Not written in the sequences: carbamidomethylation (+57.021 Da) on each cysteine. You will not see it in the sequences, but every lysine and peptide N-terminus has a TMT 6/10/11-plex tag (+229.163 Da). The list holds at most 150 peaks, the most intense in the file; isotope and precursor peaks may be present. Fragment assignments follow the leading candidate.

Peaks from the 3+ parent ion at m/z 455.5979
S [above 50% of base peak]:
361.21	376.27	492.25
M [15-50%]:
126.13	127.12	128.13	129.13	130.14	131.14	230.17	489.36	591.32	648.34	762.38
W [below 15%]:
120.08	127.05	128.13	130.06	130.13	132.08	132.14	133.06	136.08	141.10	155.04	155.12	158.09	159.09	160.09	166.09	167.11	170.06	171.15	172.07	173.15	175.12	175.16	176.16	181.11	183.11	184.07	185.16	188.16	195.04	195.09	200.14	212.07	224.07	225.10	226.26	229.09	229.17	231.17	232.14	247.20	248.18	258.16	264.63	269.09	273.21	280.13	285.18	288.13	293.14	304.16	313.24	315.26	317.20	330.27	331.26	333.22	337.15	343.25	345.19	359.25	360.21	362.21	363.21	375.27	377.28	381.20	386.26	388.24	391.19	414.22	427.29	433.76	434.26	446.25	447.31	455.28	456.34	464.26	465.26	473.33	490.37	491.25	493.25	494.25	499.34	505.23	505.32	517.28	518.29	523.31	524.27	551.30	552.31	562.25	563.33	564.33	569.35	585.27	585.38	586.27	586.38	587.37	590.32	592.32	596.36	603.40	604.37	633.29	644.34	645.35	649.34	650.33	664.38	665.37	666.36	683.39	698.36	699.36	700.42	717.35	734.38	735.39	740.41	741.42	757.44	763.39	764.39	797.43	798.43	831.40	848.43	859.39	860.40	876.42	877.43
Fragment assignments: 126.13 is tag reporter; 127.12 is tag reporter; 128.13 is tag reporter; 128.13 is tag reporter; 129.13 is tag reporter; 130.13 is tag reporter; 130.14 is tag reporter; 131.14 is tag reporter; 132.14 is tag reporter iso1; 172.07 is int(GN); 229.09 is int(NN); 230.17 is intact tag; 231.17 is intact tag iso1; 333.22 is a(1)+; 359.25 is y(1)-NH3+; 361.21 is b(1)+; 362.21 is b(1)+ iso1; 376.27 is y(1)+; 377.28 is y(1)+ iso1; 464.26 is a(2)+; 465.26 is a(2)+ iso1; 489.36 is y(2)+; 490.37 is y(2)+ iso1; 492.25 is b(2)+; 493.25 is b(2)+ iso1; 586.38 is y(3)-NH3+; 591.32 is b(3)+; 592.32 is b(3)+ iso1; 603.40 is y(3)+; 648.34 is b(4)+; 649.34 is b(4)+ iso1; 700.42 is y(4)-NH3+; 734.38 is a(5)+; 735.39 is a(5)+ iso1; 757.44 is y(5)-NH3+; 762.38 is b(5)+; 763.39 is b(5)+ iso1; 764.39 is b(5)+ iso2; 848.43 is a(6)+; 859.39 is b(6)-NH3+; 876.42 is b(6)+; 877.43 is b(6)+ iso1
Sequences that fit:
1) MMVGNNLK - very high, 99%
Mods: only the fixed ones
Elemental formula: C53[13C]8H107N13[15N]2O15S2
Monoisotopic mass: 1363.7722 Da
Mass error: -0.2 ppm
Matched intensity: 70%
From protein: Calcineurin subunit B type 1 (PPP3R1, P63098)
Position in protein: 118-125
Organism: Homo sapiens
Precursor neutral mass: 1363.772 Da
Residues whose order the peaks leave open: none

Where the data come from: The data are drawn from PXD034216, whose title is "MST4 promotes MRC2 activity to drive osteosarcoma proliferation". Derived from Homo sapiens. The sample: strain: SaOS-2; material: osteosarcoma cells; tmt mix: MST4 overexpression and empty vector control, three replicates each. The protease used was trypsin. How were the spectra acquired? On Orbitrap Fusion, using HCD.